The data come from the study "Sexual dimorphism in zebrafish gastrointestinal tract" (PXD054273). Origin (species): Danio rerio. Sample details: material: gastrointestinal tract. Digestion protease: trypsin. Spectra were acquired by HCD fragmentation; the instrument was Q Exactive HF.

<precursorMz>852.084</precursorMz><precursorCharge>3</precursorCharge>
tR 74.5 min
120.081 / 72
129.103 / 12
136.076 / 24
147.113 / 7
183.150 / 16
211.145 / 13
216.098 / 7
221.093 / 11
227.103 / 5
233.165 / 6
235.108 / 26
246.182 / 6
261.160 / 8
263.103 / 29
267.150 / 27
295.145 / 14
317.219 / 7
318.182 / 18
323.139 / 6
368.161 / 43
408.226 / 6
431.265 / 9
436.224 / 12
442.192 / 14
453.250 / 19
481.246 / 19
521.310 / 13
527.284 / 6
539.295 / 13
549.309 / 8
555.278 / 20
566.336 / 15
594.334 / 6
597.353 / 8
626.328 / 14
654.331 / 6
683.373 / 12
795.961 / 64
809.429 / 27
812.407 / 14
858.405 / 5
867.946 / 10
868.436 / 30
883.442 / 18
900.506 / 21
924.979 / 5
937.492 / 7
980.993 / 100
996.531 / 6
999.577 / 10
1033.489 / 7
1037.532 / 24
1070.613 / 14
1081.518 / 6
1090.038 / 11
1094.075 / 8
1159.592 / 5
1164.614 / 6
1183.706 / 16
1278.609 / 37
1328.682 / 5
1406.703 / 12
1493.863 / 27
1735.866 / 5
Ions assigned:
147.113 y1 +K
539.295 y5
626.328 y6 +S
812.407 y7 +W
883.442 y8 +A
996.531 y9 +L
1159.592 y10 +Y
1735.866 y15
868.436 y15++
924.979 y16++ +I
1090.038 y19++ +NTD
263.103 b2 +DF
129.103 y1-H2O
267.150 y2-NH3
1081.518 y19-NH3++
235.108 a2
120.081 F immonium
136.076 Y immonium
Rank 1: DFINTDIPHDVQYLAWSPTGHK (confidence 0.99)
PTMs: none
Share of listed intensity explained: 31%
Bonds covered: 11 of 21
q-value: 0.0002
Protein match: Acta1 protein (dpp4, B5DDZ4)
Protein positions: 136-157
Taxon: Danio rerio
Order taken from the database: D1-F2, N4-D6, P8-Q12, P18-H21
Apparently also in the isolation window: LPPNVLAVPDLLESVK [z=2] - b2 211.145, y2 246.182, b5 521.310, y8 900.506, y9 999.577, y10 1070.613, y14 1493.863